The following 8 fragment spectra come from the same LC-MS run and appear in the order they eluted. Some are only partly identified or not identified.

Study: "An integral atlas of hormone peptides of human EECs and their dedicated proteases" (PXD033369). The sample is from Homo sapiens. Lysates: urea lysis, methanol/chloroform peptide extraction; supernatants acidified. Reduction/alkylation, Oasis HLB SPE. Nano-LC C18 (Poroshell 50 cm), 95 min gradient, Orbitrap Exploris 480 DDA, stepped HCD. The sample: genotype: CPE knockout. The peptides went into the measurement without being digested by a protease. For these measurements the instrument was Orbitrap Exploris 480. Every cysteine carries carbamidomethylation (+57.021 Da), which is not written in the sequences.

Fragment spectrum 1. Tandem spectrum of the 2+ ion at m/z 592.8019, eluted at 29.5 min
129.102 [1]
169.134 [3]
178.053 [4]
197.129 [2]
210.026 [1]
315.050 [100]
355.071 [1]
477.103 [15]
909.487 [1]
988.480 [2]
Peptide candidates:
1. PVLCPSALAADA (confidence 60%)
Annotated peaks:
988.48	y10
197.13	b2
909.49	b9
169.13	a2

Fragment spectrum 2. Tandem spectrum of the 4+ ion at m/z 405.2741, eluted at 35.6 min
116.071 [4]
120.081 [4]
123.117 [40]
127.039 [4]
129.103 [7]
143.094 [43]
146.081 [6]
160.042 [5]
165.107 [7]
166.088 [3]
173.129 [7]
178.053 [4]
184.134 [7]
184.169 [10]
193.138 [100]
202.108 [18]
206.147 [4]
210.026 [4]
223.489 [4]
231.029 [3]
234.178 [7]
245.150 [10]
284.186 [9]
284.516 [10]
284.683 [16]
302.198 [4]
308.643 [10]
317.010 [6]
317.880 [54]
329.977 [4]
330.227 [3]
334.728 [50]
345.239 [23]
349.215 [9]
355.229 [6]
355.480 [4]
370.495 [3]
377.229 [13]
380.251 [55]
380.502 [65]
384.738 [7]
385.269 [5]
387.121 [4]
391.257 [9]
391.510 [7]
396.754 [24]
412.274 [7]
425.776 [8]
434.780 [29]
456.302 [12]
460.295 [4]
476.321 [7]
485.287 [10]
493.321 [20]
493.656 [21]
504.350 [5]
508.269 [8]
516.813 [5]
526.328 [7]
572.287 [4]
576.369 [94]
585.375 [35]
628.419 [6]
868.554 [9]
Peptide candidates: no reliable match

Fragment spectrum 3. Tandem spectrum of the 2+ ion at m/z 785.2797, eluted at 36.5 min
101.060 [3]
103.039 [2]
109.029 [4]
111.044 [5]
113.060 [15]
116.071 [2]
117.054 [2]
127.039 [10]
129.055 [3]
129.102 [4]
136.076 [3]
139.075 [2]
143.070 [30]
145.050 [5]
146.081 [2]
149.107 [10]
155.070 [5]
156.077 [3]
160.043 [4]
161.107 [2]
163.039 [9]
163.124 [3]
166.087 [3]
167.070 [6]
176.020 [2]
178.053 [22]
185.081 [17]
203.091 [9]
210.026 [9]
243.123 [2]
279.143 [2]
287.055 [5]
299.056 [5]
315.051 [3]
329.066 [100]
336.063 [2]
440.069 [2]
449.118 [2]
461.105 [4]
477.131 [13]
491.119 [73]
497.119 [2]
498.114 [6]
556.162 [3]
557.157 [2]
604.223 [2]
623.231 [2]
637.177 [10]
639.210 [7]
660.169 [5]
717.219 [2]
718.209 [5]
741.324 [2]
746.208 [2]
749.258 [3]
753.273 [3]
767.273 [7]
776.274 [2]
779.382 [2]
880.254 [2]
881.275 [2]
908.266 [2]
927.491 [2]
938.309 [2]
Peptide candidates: no confident match

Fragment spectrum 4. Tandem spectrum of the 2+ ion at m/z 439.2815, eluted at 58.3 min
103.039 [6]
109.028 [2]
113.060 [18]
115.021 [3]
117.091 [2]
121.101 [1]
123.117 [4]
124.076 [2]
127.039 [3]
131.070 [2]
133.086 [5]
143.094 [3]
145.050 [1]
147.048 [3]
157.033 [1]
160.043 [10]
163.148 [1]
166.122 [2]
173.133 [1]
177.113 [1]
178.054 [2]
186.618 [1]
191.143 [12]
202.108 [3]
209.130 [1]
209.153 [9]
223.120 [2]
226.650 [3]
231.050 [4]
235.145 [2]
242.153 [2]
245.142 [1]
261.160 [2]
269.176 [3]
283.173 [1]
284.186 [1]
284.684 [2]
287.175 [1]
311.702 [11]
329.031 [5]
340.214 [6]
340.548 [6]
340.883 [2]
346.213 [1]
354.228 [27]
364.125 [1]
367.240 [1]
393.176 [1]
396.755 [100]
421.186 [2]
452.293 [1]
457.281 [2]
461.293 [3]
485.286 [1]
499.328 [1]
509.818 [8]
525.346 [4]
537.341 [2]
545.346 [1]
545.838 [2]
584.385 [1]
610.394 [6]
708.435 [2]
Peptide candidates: no peptide assigned

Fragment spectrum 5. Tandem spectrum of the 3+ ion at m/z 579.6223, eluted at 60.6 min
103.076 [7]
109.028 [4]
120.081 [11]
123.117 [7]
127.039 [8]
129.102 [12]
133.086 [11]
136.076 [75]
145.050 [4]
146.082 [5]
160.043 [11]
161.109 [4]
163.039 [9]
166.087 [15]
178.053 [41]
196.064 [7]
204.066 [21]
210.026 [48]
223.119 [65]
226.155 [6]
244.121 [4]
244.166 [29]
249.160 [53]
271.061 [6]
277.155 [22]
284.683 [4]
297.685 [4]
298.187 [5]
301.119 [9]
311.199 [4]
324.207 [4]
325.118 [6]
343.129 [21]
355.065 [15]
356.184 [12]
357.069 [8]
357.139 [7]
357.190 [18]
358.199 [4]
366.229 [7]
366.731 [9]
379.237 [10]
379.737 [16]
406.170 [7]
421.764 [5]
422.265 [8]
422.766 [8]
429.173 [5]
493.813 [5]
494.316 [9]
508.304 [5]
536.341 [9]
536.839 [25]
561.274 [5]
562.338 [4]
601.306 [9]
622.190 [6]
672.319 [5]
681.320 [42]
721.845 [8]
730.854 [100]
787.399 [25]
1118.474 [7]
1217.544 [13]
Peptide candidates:
1. YLVCGERGFFYTPK (confidence 90%)
Annotated peaks:
244.17	y2
601.31	y10++
681.32	y11++
730.85	y12++
787.40	y13++
277.16	b2
129.10	y1-H2O
226.16	y2-H2O
672.32	y11-H2O++
721.85	y12-H2O++
249.16	a2
120.08	imm F
136.08	imm Y

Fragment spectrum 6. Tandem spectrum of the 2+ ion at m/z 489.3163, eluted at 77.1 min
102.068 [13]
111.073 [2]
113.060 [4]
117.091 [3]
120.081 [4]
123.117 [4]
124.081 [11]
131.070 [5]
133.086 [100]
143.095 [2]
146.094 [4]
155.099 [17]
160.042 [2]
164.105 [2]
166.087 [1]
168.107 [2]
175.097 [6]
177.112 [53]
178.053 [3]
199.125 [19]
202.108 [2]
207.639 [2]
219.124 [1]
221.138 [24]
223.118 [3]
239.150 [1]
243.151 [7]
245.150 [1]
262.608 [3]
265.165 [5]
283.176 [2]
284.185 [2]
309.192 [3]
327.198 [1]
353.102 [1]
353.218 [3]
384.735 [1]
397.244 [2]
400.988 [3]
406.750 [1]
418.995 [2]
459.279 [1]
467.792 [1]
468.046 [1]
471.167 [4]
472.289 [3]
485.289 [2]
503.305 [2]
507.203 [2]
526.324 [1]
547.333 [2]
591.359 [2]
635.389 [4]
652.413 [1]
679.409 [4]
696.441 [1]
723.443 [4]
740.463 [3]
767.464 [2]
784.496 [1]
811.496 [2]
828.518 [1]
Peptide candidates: unidentified

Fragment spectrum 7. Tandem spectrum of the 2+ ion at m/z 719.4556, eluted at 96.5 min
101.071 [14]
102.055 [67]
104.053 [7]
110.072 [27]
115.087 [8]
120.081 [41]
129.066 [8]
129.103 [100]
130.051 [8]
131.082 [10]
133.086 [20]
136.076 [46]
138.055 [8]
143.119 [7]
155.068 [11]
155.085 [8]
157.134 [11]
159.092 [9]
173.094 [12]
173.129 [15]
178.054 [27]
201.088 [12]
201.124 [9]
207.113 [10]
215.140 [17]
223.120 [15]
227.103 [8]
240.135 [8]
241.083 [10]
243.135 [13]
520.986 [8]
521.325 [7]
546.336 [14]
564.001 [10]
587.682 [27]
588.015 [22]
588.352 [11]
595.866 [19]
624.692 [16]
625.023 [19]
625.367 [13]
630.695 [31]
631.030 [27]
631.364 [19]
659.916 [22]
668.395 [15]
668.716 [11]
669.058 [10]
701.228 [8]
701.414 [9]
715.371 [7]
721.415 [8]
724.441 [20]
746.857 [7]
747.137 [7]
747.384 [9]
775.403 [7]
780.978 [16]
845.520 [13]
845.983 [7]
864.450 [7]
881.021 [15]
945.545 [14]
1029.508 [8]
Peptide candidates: none found

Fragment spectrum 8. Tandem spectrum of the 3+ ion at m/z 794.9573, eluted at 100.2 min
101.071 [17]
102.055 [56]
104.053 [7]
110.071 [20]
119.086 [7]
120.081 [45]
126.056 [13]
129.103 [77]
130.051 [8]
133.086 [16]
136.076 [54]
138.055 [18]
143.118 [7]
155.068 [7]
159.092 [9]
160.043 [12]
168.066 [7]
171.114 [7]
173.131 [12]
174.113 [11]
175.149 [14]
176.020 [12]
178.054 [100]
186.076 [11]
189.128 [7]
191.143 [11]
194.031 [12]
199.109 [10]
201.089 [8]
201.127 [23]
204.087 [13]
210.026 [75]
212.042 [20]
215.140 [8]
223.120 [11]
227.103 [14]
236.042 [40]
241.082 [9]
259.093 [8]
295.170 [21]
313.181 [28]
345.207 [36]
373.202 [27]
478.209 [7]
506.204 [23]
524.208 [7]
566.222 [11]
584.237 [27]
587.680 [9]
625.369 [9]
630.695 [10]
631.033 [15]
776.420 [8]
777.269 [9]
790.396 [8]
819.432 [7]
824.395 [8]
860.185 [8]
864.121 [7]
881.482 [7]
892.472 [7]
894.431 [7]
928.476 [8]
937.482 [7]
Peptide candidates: no peptide assigned